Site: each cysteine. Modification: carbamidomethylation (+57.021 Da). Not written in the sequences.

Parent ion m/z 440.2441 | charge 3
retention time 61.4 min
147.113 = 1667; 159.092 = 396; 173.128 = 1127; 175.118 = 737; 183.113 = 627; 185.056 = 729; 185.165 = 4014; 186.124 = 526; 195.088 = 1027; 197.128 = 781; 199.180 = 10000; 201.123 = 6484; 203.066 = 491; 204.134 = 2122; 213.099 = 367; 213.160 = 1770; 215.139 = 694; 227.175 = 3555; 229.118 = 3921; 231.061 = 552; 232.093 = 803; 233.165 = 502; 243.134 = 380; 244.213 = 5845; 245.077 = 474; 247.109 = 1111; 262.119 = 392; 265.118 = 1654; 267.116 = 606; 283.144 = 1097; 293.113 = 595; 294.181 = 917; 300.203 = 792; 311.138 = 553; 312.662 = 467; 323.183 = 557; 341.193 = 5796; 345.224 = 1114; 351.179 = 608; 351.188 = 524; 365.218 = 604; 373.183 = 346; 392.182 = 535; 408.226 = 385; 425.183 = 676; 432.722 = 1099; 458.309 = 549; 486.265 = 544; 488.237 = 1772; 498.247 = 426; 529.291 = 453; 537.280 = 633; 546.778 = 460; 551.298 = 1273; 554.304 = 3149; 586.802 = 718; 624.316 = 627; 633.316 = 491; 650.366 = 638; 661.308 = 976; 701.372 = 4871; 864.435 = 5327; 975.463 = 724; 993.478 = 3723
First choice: LLVEYFNVHGK
Assignment confidence: secure
Modifications: none
Chemical formula: C63H95N15O16
Precursor error: +1.8 ppm
Intensity explained: 73%
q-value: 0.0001
Protein: Ras GTPase-activating protein, putative (EHI_001910, C4M5K5)
Protein positions: 53-63
Species: Entamoeba histolytica
Peaks accounted for:
ion	m/z
y1	147.113
y2	204.134
y3	341.193
y5	554.304
y6	701.372
y6^2	351.188
y7	864.435
y7^2	432.722
y8	993.478
y9^2	546.778
b2	227.175
b10^2	586.802
y2-H2O	186.124
y3-H2O	323.183
y5-NH3	537.280
y8-H2O	975.463
y8-H2O^2	488.237
a2	199.180
internal LV-CO	185.165
internal HG	195.088
internal VE-CO	201.123
internal LV	213.160
internal VE	229.118
internal FN	262.119
internal EY-CO	265.118
internal YF-CO	283.144
internal EY	293.113
internal YF	311.138
internal NVH	351.179
internal VEY	392.182
internal YFN	425.183
internal FNVH	498.247

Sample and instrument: The origin of the sample is Entamoeba histolytica HM-1:IMSS. Sample conditions: strain: HM-1:IMSS; material: trophozoites; genotype: empty vector (pEhEx-HA mock); treatment: DSP crosslinking; medium: BIS medium; extract: anti-HA co-immunoprecipitation eluate. Protein digestion was performed with trypsin. The peptides were measured on Orbitrap Fusion Lumos.